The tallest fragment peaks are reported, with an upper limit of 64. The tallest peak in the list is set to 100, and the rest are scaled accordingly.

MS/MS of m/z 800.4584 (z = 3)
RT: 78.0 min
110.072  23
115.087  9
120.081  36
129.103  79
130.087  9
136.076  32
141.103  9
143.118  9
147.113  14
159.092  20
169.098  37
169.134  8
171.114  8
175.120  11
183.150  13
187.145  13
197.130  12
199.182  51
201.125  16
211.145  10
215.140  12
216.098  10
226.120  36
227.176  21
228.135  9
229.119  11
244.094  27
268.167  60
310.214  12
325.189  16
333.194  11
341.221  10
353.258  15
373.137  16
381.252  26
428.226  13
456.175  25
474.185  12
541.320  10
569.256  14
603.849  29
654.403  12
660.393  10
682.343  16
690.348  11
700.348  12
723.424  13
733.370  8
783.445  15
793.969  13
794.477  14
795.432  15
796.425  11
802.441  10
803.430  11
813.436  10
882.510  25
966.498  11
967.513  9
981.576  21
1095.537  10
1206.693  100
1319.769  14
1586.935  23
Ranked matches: {"LINEETIPAVLPQVVELLGHSK": "99%"}
Modifications: none
Molecular formula: C109H183N27O33
Theoretical neutral mass: 2398.3472 Da
Observed mass: 2398.353 Da
Order taken from the database: E4-T6, P8-V10, P12-Q13, G19-S21
Peak assignments:
* 147.113 = y(1)
* 428.226 = y(4)
* 541.320 = y(5)
* 654.403 = y(6)
* 783.445 = y(7)
* 882.510 = y(8)
* 981.576 = y(9)
* 1206.693 = y(11)
* 603.849 = y(11) 2+
* 1319.769 = y(12)
* 660.393 = y(12) 2+
* 1586.935 = y(15)
* 793.969 = y(15) 2+
* 227.176 = b(2)
* 341.221 = b(3)
* 700.348 = b(6)
* 813.436 = b(7)
* 129.103 = y(1)-H2O
* 130.087 = y(1)-NH3
* 682.343 = b(6)-H2O
* 795.432 = b(7)-H2O
* 796.425 = b(7)-NH3
* 199.182 = a(2)
* 268.167 = int. PAV
* 310.214 = int. VLP
* 325.189 = int. PQV
* 373.137 = int. NEE
* 381.252 = int. IPAV
* 474.185 = int. NEET
* 110.072 = imm H
* 794.477 = y(15) 2+ M+1

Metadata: Enzyme: trypsin. Fragmented using HCD.